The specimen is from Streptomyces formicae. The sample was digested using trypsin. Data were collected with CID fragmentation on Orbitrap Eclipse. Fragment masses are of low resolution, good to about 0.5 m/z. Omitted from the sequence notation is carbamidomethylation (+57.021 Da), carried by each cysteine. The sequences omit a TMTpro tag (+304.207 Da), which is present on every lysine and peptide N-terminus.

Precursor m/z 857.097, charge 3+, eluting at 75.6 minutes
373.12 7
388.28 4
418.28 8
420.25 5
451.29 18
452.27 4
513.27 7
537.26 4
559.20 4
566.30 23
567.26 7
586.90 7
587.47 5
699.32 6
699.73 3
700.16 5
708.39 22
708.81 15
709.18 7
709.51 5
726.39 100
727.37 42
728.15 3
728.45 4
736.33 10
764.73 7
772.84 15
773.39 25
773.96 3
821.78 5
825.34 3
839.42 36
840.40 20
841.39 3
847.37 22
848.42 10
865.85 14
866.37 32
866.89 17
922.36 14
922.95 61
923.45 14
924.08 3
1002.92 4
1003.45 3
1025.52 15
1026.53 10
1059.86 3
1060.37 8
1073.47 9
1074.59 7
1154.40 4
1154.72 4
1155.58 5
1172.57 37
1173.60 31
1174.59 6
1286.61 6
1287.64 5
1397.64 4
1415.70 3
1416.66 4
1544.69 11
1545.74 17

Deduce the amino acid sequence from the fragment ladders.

The precursor's neutral mass is 2568.269 Da, given m/z 857.097 and charge 3+.

y ladder (C-terminus first), start = water + proton (19.018):
y1 451.29: +432.27 = K(+304.21)
y2 566.30: +115.01 = D
y3 726.39: +160.09 = C(+57.02)
y4 839.42: +113.03 = L/I
y5 1025.52: +186.10 = W
MH+ exceeds the last y ion by 1543.76, corresponding to an unread stretch

The b series goes from the N-terminus, and its starting value is a proton (1.007):
b1 418.28: +417.27 = L/I with the terminal +304.21
b? 847.37: +429.09 = an unread stretch
b? 1073.47: +226.10 = a gap, perhaps E + P, or L/I + L/I
b? 1172.57: +99.10 = V
b? 1286.61: +114.04 = N
b? 1415.70: +129.09 = E
b? 1544.69: +128.99 = E

Together the steps give L<gap 429.09><gap 226.10>VNEEWLCDK, with each open stretch written as its mass. L stands for leucine or isoleucine, which have the same mass.

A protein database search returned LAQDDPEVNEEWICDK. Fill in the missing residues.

429.09: AQDD, 429.150 by calculation
226.10: PE, 226.095 by calculation
Its calculated mass is 2568.266 Da, and the precursor gives 2568.269.

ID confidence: 0.99
Peak labels:
* 451.29 = y1
* 566.30 = y2
* 726.39 = y3
* 839.42 = y4
* 420.25 = y4^2+
* 1025.52 = y5
* 513.27 = y5^2+
* 418.28 = b1
* 847.37 = b5
* 1073.47 = b7
* 1172.57 = b8
* 586.90 = b8^2+
* 1286.61 = b9
* 1415.70 = b10
* 708.81 = b10^2+
* 1544.69 = b11
* 772.84 = b11^2+
* 866.37 = b12^2+
* 922.95 = b13^2+
* 1060.37 = b15^2+
* 1155.58 = b8-NH3
* 452.27 = y1 iso1
* 567.26 = y2 iso1
* 727.37 = y3 iso1
* 840.40 = y4 iso1
* 848.42 = b5 iso1
* 1026.53 = y5 iso1
* 1074.59 = b7 iso1
* 1173.60 = b8 iso1
* 1287.64 = b9 iso1